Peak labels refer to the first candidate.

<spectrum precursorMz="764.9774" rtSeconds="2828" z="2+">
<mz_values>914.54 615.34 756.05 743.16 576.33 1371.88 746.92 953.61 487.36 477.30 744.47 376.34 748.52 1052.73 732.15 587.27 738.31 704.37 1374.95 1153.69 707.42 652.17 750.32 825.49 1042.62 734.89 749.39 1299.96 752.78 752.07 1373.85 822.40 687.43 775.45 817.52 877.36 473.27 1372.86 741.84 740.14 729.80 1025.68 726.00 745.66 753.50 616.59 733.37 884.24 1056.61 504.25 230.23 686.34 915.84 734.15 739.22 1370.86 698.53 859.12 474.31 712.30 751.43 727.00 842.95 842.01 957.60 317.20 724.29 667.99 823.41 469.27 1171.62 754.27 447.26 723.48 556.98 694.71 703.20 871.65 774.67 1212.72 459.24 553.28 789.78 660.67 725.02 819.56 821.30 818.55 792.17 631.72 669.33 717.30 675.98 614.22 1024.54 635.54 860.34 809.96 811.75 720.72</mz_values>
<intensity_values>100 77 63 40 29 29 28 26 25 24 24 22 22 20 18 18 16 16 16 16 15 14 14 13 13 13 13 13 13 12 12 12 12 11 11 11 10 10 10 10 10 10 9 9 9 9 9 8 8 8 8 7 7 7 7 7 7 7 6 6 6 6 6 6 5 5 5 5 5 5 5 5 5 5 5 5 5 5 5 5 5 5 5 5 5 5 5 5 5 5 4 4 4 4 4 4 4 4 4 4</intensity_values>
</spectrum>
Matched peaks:
376.34  y1
477.30  y2
576.33  y3
704.37  y4
817.52  y5
914.54  y6
1042.62  y7
1212.72  y8
317.20  b1
487.36  b2
615.34  b3
712.30  b4
825.49  b5
953.61  b6
1052.73  b7
1153.69  b8
686.34  y4-18
687.43  y4-17
469.27  b2-18
587.27  a3
756.05  precursor-18(2+)
818.55  y5 13C
Candidates:
1. (tmt)-SK(ac)QPLQVTK(tmt) [high, 99%]
Precursor mass error: +0.8 ppm | Explained intensity: 42% | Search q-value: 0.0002 | Protein: Microspherule protein 1 (MCRS1, Q96EZ8) | Location: 122-130 | Observed mass: 1527.940 Da

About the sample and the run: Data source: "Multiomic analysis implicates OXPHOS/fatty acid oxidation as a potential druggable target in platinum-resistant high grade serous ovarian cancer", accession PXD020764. Taxon: Homo sapiens. Paired high grade serous ovarian cancer cell lines taken from three patients before and after acquiring platinum resistance were treated with carboplatin (8 and 24 hours) or vehicle, in biological triplicate, and profiled by multiomics to find pathways linked to resistance. These runs are the acetylome of the cell lines, multiplexed as six TMT-10plex groups, each with a pooled bridge channel. Experimental condition: material: cells; health: high grade serous ovarian cancer; extract: acetyl-lysine peptide enrichment (acetylome); multiplexed conditions: cell line pairs (platinum-sensitive and resistant), carboplatin 8 h, 24 h or vehicle, plus bridge channel. Proteins were digested with trypsin. Data were collected with CID fragmentation on Orbitrap Fusion. Fragment m/z values are accurate only to about 0.5.